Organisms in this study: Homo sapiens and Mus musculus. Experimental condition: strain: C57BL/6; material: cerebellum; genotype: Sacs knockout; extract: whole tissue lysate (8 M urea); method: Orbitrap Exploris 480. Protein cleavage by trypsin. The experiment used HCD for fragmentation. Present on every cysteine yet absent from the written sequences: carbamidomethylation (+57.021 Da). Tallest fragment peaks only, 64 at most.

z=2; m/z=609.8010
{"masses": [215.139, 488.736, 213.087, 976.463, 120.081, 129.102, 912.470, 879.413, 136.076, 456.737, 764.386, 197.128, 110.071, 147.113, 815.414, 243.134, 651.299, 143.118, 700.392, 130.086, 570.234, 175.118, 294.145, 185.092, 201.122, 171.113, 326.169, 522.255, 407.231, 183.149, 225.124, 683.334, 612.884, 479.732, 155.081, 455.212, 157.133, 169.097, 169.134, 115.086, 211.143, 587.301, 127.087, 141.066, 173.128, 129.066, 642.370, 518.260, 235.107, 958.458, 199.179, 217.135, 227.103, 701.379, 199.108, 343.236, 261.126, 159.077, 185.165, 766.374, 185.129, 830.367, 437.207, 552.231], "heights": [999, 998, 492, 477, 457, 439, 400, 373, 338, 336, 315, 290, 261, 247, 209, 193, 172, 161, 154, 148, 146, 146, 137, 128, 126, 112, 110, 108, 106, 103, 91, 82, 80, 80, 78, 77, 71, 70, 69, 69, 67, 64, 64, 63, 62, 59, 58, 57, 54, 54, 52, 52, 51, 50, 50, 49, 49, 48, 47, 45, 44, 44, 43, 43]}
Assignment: ELPDLEDLM(ox)K
Probability correct: 99%
PTMs: oxidation on M9
Precursor mass error: +2.0 ppm
Cleavages seen: 8 of 9
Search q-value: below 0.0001
Interpreted peaks: y1 = 147.113 | y2 = 294.145 | y3 = 407.231 | y4 = 522.255 | y5 = 651.299 | y6 = 764.386 | y7 = 879.413 | y8 = 976.463 | y8^2+ = 488.736 | b2 = 243.134 | b4 = 455.212 | y1-18 = 129.102 | y1-17 = 130.086 | y3-64 = 343.236 | y5-64 = 587.301 | y7-64 = 815.414 | y8-64 = 912.470 | y8-18 = 958.458 | y8-64^2+ = 456.737 | y8-18^2+ = 479.732 | b2-18 = 225.124 | b4-18 = 437.207 | a2 = 215.139 | int LP-28 = 183.149 | int PD-28 = 185.092 | int LP = 211.143 | int PD = 213.087 | int LM(ox) = 261.126 | int LPD = 326.169